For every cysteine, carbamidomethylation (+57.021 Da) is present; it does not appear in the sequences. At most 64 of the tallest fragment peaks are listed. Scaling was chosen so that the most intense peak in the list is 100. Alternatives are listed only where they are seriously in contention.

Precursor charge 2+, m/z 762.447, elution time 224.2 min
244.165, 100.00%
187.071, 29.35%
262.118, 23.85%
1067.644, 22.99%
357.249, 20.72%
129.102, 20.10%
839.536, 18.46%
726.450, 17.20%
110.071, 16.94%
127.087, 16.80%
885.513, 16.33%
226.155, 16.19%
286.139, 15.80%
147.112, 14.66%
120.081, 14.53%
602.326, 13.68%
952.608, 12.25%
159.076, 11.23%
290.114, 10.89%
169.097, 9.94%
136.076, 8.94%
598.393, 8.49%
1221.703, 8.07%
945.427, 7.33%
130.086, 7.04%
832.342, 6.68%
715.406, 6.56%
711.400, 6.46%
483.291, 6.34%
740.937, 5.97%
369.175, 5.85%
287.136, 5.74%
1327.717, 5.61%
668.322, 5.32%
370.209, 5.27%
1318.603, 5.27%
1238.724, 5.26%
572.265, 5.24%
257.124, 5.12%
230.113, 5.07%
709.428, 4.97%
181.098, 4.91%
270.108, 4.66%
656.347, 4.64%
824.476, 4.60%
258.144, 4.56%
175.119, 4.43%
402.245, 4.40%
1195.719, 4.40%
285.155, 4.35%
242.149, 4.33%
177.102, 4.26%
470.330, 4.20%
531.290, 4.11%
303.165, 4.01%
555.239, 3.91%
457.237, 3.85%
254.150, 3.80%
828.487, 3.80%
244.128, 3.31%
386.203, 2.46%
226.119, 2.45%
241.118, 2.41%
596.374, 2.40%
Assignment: DAVK(carb)DLLQQLLPK
Match confidence: 75%
Competing matches: (carb)-DAVKDLLQQLLPK, 25%
Source protein: General transcription factor IIH subunit 1 (GTF2H1, P32780)
Residues: 90-102
Species: Homo sapiens
Neutral mass: 1522.879 Da
Annotation (best match): 129.102: y1-18, 130.086: y1-17, 147.112: y1, 159.076: a2, 187.071: b2, 226.155: y2-18, 242.149: internal LQ, 244.165: y2, 257.124: internal QQ, 258.144: a3, 286.139: b3, 287.136: internal K(carb)D, 357.249: y3, 370.209: internal LQQ, 386.203: internal VK(carb)D, 457.237: b4, 470.330: y4, 483.291: internal LLQQ, 555.239: b5-17, 572.265: b5, 598.393: y5, 668.322: b6-17, 709.428: y6-17, 726.450: y6, 839.536: y7, 952.608: y8, 1067.644: y9, 1221.703: y10-17

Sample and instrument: Source organism: Homo sapiens. Allele-specific transcription factor binding at colorectal cancer risk SNPs was mapped by DNA pulldown of nuclear extracts from colorectal cancer cell lines with reference or alternate allele oligonucleotides, followed by quantitative proteomics. The design compares the two alleles of each SNP, with rs1800734 studied in most depth across three cell lines. Proteins were proteolysed with trypsin. The technique used to fragment the peptides was HCD.